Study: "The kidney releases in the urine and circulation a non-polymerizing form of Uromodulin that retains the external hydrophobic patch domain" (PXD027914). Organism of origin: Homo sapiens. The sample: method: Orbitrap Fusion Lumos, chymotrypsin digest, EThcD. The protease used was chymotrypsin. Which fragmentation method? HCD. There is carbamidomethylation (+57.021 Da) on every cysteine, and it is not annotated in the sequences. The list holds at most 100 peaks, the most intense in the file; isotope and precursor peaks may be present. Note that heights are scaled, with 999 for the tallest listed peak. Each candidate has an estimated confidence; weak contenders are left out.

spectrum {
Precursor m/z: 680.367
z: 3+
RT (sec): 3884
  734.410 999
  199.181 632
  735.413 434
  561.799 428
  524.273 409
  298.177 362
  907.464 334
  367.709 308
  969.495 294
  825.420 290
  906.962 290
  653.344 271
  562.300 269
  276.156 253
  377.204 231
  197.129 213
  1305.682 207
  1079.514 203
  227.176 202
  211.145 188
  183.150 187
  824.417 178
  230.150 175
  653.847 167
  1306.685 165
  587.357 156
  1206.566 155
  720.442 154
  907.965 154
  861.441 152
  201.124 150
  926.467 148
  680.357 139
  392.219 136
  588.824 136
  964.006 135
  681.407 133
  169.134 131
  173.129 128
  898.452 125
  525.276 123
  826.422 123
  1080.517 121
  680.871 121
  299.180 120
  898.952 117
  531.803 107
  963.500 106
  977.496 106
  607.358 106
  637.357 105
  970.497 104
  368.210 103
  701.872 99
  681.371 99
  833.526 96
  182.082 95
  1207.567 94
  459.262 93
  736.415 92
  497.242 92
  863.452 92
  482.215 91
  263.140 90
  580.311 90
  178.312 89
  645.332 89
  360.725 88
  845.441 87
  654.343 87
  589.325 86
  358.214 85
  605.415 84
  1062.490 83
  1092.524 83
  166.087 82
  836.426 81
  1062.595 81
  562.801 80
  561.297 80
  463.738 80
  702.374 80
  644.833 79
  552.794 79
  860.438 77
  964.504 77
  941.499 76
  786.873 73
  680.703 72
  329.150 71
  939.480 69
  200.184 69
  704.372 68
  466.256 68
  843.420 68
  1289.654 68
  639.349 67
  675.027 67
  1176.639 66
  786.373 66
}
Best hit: IIKIHDINDNEPIFTKE [firm]
Molecular formula: C92H147N23O29
Bonds covered: 14 of 16
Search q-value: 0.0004
Organism: Homo sapiens
Residues whose order the peaks leave open: K3-I4, K16-E17
Explained peaks: 734.410 is y6, 199.181 is a2, 735.413 is y6 iso1, 524.273 is y4, 907.464 is y15++ iso1, 367.709 is y6++, 906.962 is y15++, 653.344 is b11++, 276.156 is y2, 377.204 is y3, 1305.682 is b11, 227.176 is b2, 211.145 is internal-PI, 183.150 is internal-PI-CO, 230.150 is internal-TK, 653.847 is b11++ iso1, 1306.685 is b11 iso1, 587.357 is internal-PIFTK, 1206.566 is y10, 720.442 is b6, 907.965 is y15++ iso2, 588.824 is b10++, 964.006 is y16++ iso1, 169.134 is b3-H2O++, 898.452 is y15-NH3++, 525.276 is y4 iso1, 898.952 is y15-NH3++ iso1, 531.803 is b9++, 963.500 is y16++, 977.496 is y8, 637.357 is y5, 368.210 is y6++ iso1, 701.872 is b12++, 833.526 is b7, 1207.567 is y10 iso1, 459.262 is internal-PIFT, 736.415 is y6 iso2, 863.452 is y7, 580.311 is b10-NH3++, 645.332 is b11-NH3++ iso1, 360.725 is b6++, 845.441 is y7-H2O, 654.343 is b11++ iso2, 589.325 is b10++ iso1, 358.214 is internal-PIF, 605.415 is b5, 1092.524 is y9, 1062.595 is b9, 702.374 is b12++ iso1, 644.833 is b11-NH3++, 964.504 is y16++ iso2, 786.873 is y13++ iso1, 200.184 is a2 iso1, 1176.639 is b10, 786.373 is y13++